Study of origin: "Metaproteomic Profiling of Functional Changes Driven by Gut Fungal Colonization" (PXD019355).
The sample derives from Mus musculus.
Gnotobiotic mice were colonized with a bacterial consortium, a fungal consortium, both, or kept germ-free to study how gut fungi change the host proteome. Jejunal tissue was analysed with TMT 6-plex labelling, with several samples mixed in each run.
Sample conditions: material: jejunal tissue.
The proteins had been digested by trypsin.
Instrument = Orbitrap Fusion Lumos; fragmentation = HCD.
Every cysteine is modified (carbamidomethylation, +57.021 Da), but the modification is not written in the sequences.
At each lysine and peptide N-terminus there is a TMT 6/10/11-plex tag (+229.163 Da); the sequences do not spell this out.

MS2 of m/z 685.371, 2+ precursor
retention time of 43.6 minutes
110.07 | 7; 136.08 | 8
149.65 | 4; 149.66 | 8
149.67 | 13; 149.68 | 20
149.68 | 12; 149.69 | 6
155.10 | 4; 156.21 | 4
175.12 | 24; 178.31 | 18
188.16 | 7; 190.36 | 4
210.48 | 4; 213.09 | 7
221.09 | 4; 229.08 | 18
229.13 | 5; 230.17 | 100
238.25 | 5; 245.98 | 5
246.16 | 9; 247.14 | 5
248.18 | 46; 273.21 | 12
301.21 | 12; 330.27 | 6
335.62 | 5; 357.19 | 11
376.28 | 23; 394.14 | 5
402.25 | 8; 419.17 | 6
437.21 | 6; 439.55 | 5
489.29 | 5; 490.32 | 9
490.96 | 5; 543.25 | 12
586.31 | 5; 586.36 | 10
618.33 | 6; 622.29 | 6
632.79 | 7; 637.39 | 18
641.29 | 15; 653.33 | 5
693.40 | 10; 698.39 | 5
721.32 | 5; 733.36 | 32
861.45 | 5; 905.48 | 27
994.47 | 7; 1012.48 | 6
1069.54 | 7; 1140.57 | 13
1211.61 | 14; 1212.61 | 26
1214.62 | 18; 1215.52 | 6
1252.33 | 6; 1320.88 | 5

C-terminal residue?
The residue is lysine (K).

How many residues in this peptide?
8 residues long.

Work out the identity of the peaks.
230.17 cleaved tag; 273.21 a1; 301.21 b1; 376.28 y1; 402.25 b2; 489.29 b3; 490.32 y2; 618.33 b4; 637.39 y3; 733.36 b5; 994.47 b7; 1069.54 y7

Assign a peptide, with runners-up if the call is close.
1. ATSEDFNK (prob. 0.99)